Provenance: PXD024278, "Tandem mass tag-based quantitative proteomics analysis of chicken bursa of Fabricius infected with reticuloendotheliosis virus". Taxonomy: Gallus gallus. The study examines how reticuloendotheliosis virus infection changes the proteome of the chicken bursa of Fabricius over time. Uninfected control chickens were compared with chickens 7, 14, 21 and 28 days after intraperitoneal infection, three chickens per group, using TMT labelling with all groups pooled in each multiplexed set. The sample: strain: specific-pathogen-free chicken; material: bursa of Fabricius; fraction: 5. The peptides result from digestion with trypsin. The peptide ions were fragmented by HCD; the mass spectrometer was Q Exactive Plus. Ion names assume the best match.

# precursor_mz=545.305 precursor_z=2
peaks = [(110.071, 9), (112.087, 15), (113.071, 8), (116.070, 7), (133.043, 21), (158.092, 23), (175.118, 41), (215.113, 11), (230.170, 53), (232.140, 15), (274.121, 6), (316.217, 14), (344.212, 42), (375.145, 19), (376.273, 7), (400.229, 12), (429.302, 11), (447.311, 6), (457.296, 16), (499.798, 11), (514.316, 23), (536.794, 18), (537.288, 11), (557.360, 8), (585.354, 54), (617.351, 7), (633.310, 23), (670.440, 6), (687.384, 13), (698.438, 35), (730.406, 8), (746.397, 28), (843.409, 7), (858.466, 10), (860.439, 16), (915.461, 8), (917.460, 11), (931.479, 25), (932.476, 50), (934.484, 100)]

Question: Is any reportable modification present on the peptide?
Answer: Yes, this peptide carries a TMT 6/10/11-plex tag on the N-terminus and carbamidomethylation on C6.

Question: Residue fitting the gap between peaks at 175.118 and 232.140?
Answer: Delta = 57.022; match: glycine (G) (residue mass 57.021).

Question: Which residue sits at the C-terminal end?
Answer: R, that is, arginine.

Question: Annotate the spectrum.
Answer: y1 = 175.118, y2 = 232.140, y6 = 633.310, y7 = 746.397, b1 = 344.212, b2 = 457.296, b3 = 514.316, b4 = 585.354, b5 = 698.438, b6 = 858.466, y1-NH3 = 158.092, y2-NH3 = 215.113, y3-NH3 = 375.145, a1 = 316.217, a2 = 429.302, a4 = 557.360, a5 = 670.440, parent-NH3 2+ = 536.794, int(LC[Carbamidomethyl]) = 274.121, imm. R-NH3 = 112.087, imm. C(cam) = 133.043, intact tag = 230.170

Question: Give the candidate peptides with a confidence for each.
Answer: [TMT6plex]-NLGALC[Carbamidomethyl]GR (0.99)

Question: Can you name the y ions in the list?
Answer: y1, y2, y6 and y7.

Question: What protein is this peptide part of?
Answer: Collagen alpha-2(VI) chain (COL6A2, P15988), residues 743 to 750.